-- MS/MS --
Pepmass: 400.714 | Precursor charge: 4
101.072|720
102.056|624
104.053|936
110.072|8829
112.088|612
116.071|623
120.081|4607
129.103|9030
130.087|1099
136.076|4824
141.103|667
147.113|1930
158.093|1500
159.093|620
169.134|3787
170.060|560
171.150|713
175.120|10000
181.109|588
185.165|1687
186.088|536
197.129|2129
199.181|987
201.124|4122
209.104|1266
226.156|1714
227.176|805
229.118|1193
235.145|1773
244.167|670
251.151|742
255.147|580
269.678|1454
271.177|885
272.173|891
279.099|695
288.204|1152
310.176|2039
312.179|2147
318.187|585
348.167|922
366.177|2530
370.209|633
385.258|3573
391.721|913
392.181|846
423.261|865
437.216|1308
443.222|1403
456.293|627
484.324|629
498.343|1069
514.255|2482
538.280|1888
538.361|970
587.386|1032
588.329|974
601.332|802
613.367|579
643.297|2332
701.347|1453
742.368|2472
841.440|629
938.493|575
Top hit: DIHAPKPVVEAMHR
Assignment confidence: 99%
Modified residues: none | Molecular formula: C70H114N22O19S | Monoisotopic mass: 1598.8351 Da | Share of listed intensity explained: 40% | Backbone bonds with an ion: 11 of 13 | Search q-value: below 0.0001 | Source protein: Stomatin family protein (NCU05633, Q7S5S5) | Location: 234-247 | Species: Neurospora crassa | Precursor neutral mass: 1598.827 Da
Fragment assignments: 175.120: y1+, 312.179: y2+, 443.222: y3+, 514.255: y4+, 643.297: y5+, 742.368: y6+, 841.440: y7+, 938.493: y8+, 229.118: b2+, 366.177: b3+, 437.216: b4+, 158.093: y1-NH3+, 348.167: b3-H2O+, 201.124: a2+, 102.056: E immonium, 104.053: M immonium, 110.072: H immonium, 112.088: R-NH3 immonium

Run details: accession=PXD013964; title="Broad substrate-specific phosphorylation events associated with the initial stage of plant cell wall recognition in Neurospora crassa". The analysed material came from Neurospora crassa. Conditions of this sample: strain: FGSC 2489; genotype: wild type; medium: Vogel's salts, pre-grown on 2% sucrose; treatment: D-xylose; dose: 2 mM; time: 2 minute. The protease here was trypsin. For these measurements the instrument was Q Exactive.